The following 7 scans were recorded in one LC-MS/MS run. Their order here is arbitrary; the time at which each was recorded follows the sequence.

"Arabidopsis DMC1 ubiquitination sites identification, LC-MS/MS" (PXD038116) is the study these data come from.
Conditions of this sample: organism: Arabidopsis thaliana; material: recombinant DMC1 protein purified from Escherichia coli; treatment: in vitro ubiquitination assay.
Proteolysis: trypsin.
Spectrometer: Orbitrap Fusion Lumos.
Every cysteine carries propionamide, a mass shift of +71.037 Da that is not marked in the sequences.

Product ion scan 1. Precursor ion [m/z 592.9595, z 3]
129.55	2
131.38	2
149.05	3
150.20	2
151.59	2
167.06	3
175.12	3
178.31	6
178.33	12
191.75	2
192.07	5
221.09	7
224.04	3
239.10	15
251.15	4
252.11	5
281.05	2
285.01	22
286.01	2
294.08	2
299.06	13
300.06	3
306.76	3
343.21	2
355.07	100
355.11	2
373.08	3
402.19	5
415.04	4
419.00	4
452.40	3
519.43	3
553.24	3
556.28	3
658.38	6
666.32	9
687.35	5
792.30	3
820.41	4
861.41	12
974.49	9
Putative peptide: HNVSDLHLCSAWPAR
Assignment confidence: 0.99
Ion assignments:
- 175.12: y1
- 343.21: y3
- 687.35: y6
- 861.41: y7
- 974.49: y8
- 556.28: y9²⁺
- 820.41: y14²⁺
- 252.11: b2
- 553.24: b5
- 666.32: b6
- 402.19: b7²⁺
Recorded at 42.0 min

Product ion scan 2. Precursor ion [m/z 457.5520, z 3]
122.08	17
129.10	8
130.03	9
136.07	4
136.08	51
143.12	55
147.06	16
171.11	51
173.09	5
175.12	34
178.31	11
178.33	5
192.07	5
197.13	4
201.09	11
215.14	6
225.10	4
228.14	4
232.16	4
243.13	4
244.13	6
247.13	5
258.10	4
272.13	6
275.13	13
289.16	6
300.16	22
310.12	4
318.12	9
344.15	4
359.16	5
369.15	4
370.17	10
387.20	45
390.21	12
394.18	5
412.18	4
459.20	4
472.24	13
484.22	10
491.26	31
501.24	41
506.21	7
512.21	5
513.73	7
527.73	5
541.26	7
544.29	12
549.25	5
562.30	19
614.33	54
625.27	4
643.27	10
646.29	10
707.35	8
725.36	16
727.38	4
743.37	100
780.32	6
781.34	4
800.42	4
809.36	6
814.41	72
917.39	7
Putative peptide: KDDICYATTNR
Assignment confidence: 0.99
Ion assignments:
- 175.12: y1
- 289.16: y2
- 390.21: y3
- 491.26: y4
- 562.30: y5
- 725.36: y6
- 244.13: b2
- 359.16: b3
- 472.24: b4
- 646.29: b5
- 809.36: b6
- 272.13: y2-NH3
- 544.29: y5-H2O
- 707.35: y6-H2O
- 344.15: DDI internal
- 136.08: imm Y
Likely co-fragmented peptide: VAELNPDR (2+), giving b2 171.11, b3 300.16, y3 387.20, y4 501.24, y5 614.33, y6 743.37, y7 814.41
Recorded at 22.4 min

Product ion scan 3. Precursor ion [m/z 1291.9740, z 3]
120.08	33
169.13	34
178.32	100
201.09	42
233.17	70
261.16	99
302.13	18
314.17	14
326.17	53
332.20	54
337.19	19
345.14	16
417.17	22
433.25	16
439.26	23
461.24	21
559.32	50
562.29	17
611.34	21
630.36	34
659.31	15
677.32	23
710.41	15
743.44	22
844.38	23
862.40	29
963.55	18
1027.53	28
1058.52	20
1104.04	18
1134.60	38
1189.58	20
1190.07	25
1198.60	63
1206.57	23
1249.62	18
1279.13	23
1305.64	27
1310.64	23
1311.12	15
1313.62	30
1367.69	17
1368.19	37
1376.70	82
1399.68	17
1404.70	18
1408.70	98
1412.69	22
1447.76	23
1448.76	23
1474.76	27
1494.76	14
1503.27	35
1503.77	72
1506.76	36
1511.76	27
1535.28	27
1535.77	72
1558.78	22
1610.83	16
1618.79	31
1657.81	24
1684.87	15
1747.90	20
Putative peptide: FLAETDQGPVPVEITAVEDDHVVVDGNHM(+15.99)LAGQNLK
Assignment confidence: 0.98
Ion assignments:
- 559.32: y5
- 630.36: y6
- 743.44: y7
- 1027.53: y9
- 1198.60: y11
- 1313.62: y12
- 1412.69: y13
- 1511.76: y14
- 1610.83: y15
- 1747.90: y16
- 1189.58: y22²⁺
- 1310.64: y24²⁺
- 1408.70: y26²⁺
- 1506.76: y28²⁺
- 1535.28: y29²⁺
- 261.16: b2
- 332.20: b3
- 461.24: b4
- 562.29: b5
- 677.32: b6
- 862.40: b8
- 1058.52: b10
- 1134.60: y11-CH4SO
- 1249.62: y12-CH4SO
- 1447.76: y14-CH4SO
- 1494.76: y14-NH3
- 1376.70: y26-CH4SO²⁺
- 1399.68: y26-H2O²⁺
- 1474.76: y28-CH4SO²⁺
- 1503.27: y29-CH4SO²⁺
- 659.31: b6-H2O
- 844.38: b8-H2O
- 233.17: a2
- 433.25: a4
- 201.09: AE internal
- 302.13: AET internal
- 314.17: LAE internal
- 326.17: PVE internal
- 345.14: TDQ internal
- 417.17: AETD internal
- 439.26: PVEI internal
- 611.34: PVEITA internal
- 120.08: imm F
- 1448.76: y14-CH4SO M+1
- 1503.77: y29-CH4SO²⁺ M+1
Recorded at 57.8 min

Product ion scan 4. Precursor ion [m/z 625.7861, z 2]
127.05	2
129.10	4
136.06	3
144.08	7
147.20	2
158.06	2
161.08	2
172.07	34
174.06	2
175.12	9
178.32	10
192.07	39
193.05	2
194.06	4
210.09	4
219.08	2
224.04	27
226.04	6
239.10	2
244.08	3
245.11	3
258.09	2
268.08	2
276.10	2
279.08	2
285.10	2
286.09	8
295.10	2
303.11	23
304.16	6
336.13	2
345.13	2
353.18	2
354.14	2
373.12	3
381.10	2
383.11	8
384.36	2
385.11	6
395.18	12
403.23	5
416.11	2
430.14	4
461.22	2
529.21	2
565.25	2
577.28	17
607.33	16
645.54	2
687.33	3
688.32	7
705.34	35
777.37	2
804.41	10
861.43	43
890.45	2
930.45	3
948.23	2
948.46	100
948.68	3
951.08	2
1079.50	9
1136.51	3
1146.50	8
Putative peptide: NGMSGVQCVER
Assignment confidence: 0.99
Ion assignments:
- 175.12: y1
- 304.16: y2
- 403.23: y3
- 577.28: y4
- 705.34: y5
- 353.18: y5²⁺
- 804.41: y6
- 861.43: y7
- 948.46: y8
- 1079.50: y9
- 1136.51: y10
- 172.07: b2
- 303.11: b3
- 687.33: y5-H2O
- 688.32: y5-NH3
- 930.45: y8-H2O
- 285.10: b3-H2O
- 286.09: b3-NH3
- 373.12: b4-NH3
- 430.14: b5-NH3
- 529.21: b6-NH3
- 144.08: a2
- 219.08: MS internal
- 258.09: GMS-H2O internal
- 276.10: GMS internal
Recorded at 27.2 min

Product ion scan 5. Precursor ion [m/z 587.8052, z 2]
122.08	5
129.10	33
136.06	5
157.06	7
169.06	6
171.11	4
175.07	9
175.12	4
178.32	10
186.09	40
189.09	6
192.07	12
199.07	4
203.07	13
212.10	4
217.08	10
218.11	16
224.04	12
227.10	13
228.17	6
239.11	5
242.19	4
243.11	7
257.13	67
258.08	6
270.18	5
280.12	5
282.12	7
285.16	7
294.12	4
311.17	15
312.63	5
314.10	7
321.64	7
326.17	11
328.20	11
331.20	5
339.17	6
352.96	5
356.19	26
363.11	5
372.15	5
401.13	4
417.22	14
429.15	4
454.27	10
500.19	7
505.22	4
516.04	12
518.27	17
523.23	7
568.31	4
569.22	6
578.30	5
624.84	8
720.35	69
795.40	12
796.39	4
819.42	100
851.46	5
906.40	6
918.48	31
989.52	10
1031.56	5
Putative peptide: ANAVVMATGGAGR
Assignment confidence: 0.99
Ion assignments:
- 175.12: y1
- 417.22: y5
- 518.27: y6
- 720.35: y8
- 819.42: y9
- 918.48: y10
- 989.52: y11
- 186.09: b2
- 257.13: b3
- 356.19: b4
- 169.06: b2-NH3
- 239.11: b3-H2O
- 339.17: b4-NH3
- 328.20: a4
- 171.11: AV internal
- 243.11: GGAG internal
- 270.18: AVV internal
- 285.16: NAV internal
Recorded at 29.3 min

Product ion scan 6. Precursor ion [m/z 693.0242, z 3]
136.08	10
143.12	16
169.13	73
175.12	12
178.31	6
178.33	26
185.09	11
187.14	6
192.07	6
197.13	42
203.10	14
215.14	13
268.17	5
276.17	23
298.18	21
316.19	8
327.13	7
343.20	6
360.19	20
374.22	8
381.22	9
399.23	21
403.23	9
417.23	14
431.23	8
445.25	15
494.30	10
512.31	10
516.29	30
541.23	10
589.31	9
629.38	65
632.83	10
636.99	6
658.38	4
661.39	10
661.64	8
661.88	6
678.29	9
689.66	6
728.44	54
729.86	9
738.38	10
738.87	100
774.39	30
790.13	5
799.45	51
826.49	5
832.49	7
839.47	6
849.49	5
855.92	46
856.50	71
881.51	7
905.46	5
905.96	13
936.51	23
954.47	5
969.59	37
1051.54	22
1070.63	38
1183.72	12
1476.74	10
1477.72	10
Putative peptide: GIPVYAPDDVNHPLWVER
Assignment confidence: 0.99
Ion assignments:
- 175.12: y1
- 403.23: y3
- 589.31: y4
- 799.45: y6
- 936.51: y7
- 632.83: y10²⁺
- 1476.74: y12
- 738.87: y12²⁺
- 774.39: y13²⁺
- 855.92: y14²⁺
- 905.46: y15²⁺
- 268.17: b3
- 729.86: y12-H2O²⁺
- 143.12: a2
- 360.19: PVY internal
- 431.23: PVYA internal
- 541.23: PDDVN internal
- 678.29: PDDVNH internal
- 136.08: imm Y
Likely co-fragmented peptide: TTLTLQVIAAAQR (2+), giving b2 203.10, b3 316.19, y3 374.22, b4 417.23, y4 445.25, y5 516.29, y6 629.38, b6 658.38, y7 728.44, y9 969.59, y10 1070.63, y11 1183.72
Recorded at 55.7 min

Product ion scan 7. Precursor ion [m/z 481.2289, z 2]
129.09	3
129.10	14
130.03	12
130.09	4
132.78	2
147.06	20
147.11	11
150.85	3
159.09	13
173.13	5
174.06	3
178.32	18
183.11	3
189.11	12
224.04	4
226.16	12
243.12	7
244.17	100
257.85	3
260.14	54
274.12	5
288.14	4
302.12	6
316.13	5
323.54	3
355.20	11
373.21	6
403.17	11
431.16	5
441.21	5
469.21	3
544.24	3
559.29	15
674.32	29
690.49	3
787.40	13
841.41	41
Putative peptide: CLDWEPK
Assignment confidence: 0.99
Ion assignments:
- 147.11: y1
- 244.17: y2
- 373.21: y3
- 559.29: y4
- 674.32: y5
- 787.40: y6
- 288.14: b2
- 403.17: b3
- 129.10: y1-H2O
- 130.09: y1-NH3
- 226.16: y2-H2O
- 355.20: y3-H2O
- 147.06: a1
- 260.14: a2
- 274.12: DW-CO internal
- 302.12: DW internal
- 316.13: WE internal
- 431.16: DWE internal
- 544.24: LDWE internal
- 159.09: imm W
Recorded at 37.5 min